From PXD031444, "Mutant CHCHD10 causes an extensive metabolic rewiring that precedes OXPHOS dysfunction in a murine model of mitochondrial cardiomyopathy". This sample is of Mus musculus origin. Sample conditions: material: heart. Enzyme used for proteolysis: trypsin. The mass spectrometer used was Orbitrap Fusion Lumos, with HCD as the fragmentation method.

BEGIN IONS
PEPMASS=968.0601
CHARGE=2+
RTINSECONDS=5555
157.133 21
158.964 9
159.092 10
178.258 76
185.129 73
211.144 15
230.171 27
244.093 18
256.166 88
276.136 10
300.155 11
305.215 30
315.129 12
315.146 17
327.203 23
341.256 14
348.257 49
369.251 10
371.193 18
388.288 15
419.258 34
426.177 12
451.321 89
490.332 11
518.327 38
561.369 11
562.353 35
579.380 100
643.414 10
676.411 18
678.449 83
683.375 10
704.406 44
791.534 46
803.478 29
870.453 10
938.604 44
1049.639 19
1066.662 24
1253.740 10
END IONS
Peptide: LAALADQWQFLVQK(tmtpro), secure, 99%
Mods: a TMTpro tag on K14; Molecular formula: C85[13C]7H144N20[15N]2O23; Calculated monoisotopic mass: 1934.0950 Da; Explained intensity: 67%; Bond coverage: 10 of 13; From protein: Spectrin alpha chain, non-erythrocytic 1 (Sptan1, P16546); Protein's organism: Mus musculus; Precursor neutral mass: 1934.106 Da; Residues whose order the peaks leave open: L1-A2, A5-Q7
Marked peaks: y2 (579.380), y1 (451.321), b3 (256.166), y3 (678.449), b2 (185.129), y4 (791.534), y5 (938.604), y2-NH3 (562.353), whole tag (305.215), y6 (1066.662), int. AALA (327.203), a2 (157.133), y6-NH3 (1049.639), int. ALAD (371.193), int. DQ (244.093), int. QW (315.146), a4 (341.256), int. ADQ (315.129), int. LAD (300.155), y2-H2O (561.369), b4 (369.251), Imm-W (159.092), int. QF (276.136), b7 (683.375)